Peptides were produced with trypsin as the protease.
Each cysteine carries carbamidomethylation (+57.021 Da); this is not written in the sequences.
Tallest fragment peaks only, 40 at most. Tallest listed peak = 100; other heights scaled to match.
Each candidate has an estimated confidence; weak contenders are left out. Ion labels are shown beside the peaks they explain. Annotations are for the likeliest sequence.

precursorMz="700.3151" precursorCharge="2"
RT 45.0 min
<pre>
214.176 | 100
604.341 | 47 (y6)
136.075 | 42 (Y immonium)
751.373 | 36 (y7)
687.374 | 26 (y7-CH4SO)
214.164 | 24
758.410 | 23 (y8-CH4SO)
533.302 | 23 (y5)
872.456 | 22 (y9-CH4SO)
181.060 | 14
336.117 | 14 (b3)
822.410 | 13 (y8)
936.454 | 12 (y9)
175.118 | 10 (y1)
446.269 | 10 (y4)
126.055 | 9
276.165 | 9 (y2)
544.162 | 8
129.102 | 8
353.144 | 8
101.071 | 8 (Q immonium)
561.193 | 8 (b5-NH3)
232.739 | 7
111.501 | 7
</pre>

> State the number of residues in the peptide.
It has 13 residues.

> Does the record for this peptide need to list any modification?
Reportable modification: yes; oxidation on M7.

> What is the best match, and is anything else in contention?
YGDQNAM(ox)ASGITR [0.85]; else YGDQNAM(ox)ASGLTR [0.10]
Leucine and isoleucine cannot be told apart here.

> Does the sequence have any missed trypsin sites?
No missed sites.

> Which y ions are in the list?
y1, y2, y4, y5, y6, y7, y8 and y9.

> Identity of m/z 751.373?
m/z 751.373 is y7: the last 7 residues (MASGITR), charge 1+.